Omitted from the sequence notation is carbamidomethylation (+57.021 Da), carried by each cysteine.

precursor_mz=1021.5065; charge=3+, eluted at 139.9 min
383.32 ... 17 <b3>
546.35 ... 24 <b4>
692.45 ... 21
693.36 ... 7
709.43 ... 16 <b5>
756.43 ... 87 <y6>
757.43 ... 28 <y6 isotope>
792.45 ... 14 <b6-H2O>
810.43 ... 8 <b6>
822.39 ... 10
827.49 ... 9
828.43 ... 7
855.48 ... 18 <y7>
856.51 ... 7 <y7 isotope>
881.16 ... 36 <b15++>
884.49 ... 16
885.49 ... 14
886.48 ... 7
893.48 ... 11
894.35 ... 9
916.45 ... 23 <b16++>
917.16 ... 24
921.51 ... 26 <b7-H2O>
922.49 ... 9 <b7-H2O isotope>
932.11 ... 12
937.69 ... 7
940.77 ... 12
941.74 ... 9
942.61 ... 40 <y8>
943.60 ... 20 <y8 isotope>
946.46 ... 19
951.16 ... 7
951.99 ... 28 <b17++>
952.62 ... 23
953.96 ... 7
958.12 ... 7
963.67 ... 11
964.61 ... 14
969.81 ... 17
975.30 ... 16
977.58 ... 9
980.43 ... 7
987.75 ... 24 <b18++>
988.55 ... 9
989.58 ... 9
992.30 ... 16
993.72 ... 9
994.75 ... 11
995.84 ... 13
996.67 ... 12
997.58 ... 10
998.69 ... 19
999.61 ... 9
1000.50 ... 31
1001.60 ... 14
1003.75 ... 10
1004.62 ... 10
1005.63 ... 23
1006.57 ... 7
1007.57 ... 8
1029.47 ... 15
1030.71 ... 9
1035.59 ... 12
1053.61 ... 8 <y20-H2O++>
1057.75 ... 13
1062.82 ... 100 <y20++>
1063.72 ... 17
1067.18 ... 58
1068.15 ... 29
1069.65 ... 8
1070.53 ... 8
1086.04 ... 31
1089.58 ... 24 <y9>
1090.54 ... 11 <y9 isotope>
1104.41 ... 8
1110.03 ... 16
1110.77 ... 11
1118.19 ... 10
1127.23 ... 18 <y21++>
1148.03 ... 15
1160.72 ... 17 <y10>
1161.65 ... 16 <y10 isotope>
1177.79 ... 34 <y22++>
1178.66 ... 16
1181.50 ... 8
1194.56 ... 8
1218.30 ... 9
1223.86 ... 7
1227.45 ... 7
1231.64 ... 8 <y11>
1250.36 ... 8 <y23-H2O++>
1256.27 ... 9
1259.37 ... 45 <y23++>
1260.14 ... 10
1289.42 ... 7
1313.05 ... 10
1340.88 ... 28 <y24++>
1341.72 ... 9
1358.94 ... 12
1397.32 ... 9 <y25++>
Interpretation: [Carbamyl]-IILYYTEPGSHVSQEAAAFSVPVM[Oxidation]THR
Probability correct: 75%
Other contenders: [Carbamyl]-IILYYTEPGSHVSQEAAAFSVP[Oxidation]VMTHR (confidence 5%)
The peaks do not settle the modification site.
From protein: Collagen alpha-1(XV) chain (COL15A1, P39059); Residues: 134-160

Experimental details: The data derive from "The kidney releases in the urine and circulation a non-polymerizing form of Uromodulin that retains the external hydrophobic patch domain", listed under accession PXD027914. The sample was prepared from Homo sapiens. Conditions of this sample: method: Orbitrap Fusion Lumos, trypsin digest, CID. The peptides come from proteins digested with trypsin. The technique used to fragment the peptides was CID. Expect fragment mass errors of up to 0.5 m/z.